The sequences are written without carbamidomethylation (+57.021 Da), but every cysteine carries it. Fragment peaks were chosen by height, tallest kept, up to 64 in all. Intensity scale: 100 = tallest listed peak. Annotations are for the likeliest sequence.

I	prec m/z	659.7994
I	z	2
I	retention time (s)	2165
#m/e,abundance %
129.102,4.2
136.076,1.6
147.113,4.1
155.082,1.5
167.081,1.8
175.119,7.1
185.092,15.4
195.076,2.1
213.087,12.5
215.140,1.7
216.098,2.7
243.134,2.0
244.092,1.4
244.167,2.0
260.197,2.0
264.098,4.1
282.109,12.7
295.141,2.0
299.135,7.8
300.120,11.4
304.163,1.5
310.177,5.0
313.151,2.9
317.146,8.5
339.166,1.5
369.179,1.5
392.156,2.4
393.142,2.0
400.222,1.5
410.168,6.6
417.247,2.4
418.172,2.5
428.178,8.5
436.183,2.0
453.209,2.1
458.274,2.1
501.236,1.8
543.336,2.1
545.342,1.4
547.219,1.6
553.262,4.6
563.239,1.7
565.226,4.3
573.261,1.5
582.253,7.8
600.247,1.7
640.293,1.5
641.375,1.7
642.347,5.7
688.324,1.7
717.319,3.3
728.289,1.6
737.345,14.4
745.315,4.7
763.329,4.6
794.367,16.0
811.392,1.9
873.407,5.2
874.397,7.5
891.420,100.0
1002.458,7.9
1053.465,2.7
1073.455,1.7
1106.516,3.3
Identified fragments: y1 +K (147.113), y2 +Y (310.177), y4 +NE (553.262), y5 +S (640.293), y6 +P (737.345), y6++ (369.179), y7 +G (794.367), y8 +P (891.420), y10 +SQ (1106.516), b2 +DP (213.087), b3 +S (300.120), b4 +Q (428.178), b6 +PG (582.253), y1-H2O (129.102), y8-H2O (873.407), y8-NH3 (874.397), y9-NH3 (1002.458), y9-H2O++ (501.236), b2-H2O (195.076), b3-H2O (282.109), b4-H2O (410.168), b6-NH3 (565.226), a2 (185.092), int(PG) (155.082), int(SQ) (216.098), int(NE) (244.092), int(PSQ-H2O) (295.141), int(PSN) (299.135), int(PSQ) (313.151), int(PGPS) (339.166), int(PGPSN) (453.209), immonium Y (136.076)
Peptide: DPSQPGPSNEYK, 99%
Mods: none
Formula: C56H83N15O22
Theoretical neutral mass: 1317.5837 Da
Precursor error: +0.4 ppm
Explained intensity: 77%
Source protein: Alpha-carbonic anhydrase domain-containing protein (g.42335, A0A1B6GWV9)
Precursor neutral mass: 1317.584 Da
Order not shown by the fragments: D1-P2, N9-E10

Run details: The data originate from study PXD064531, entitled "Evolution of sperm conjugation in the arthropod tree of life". Recorded for this sample: organism: Cuerna striata; material: spermatostyles (pooled from several males); extract: SDS-PAGE gel slice, in-gel tryptic digest; fraction: gel slice 2. Digest: trypsin. The instrument in this experiment was Orbitrap Fusion Lumos.